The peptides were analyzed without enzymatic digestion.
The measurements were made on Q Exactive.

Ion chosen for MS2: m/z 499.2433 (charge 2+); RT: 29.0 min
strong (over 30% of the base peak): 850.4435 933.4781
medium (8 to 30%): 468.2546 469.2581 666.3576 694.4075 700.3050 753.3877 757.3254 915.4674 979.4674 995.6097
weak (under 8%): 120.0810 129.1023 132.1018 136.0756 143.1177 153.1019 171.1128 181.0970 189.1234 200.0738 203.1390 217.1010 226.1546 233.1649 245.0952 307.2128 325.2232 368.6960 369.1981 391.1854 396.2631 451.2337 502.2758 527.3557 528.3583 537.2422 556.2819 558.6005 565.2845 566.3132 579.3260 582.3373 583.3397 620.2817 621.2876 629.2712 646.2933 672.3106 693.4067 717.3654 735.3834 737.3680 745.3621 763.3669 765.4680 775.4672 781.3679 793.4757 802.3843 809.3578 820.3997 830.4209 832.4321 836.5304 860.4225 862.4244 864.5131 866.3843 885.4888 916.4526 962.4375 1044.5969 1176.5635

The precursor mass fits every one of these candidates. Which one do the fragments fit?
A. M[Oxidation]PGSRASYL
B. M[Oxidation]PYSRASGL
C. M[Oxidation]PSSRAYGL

The answer is C. Matches among the b and y ions: 5 for A, 7 for B and 10 for C.

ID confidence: almost certain
Ions assigned: y1 132.10, imm. Y 136.08, y2-H2O 171.11, b2-CH4SO 181.10, y2 189.12, a2 217.10, b2 245.10, y5 579.33, b6-NH3 629.27, b6 646.29, y6 666.36, y7-H2O 735.38, b7-CH4SO 745.36, y7 753.39, a7 781.37, b8-CH4SO 802.38, b7 809.36, y8-H2O 832.43, y8 850.44, b8 866.38